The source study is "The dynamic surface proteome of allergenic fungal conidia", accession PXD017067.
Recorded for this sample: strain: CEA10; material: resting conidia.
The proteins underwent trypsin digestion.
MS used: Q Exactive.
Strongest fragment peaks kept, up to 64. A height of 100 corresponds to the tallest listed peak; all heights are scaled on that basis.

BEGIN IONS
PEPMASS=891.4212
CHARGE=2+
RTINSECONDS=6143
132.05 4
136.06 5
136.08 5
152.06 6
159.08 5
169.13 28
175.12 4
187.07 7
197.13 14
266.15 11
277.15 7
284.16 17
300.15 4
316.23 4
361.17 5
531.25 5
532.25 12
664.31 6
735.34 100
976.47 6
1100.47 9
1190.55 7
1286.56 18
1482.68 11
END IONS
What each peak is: 136.08 = immonium Y, 159.08 = a2, 169.13 = internal PV-CO, 187.07 = b2, 197.13 = internal PV, 266.15 = internal PVS-H2O, 284.16 = internal PVS, 300.15 = b3, 532.25 = internal YDPR, 735.34 = y6, 1100.47 = y9, 1286.56 = y11, 1482.68 = y13
First choice: DAIPVSVSYDPRYDNA
How sure: strong, 90%
Not ruled out: none in contention
Modified residues: none; Elemental formula: C78H116N20O28; Monoisotopic mass: 1780.8268 Da; Precursor error: +0.6 ppm; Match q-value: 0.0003; Precursor neutral mass: 1780.828 Da; Peptide ends: one end was not made by the enzyme; Stretches of unproven order: D1-A2, P4-V5, S6-V7, S8-D10, P11-A16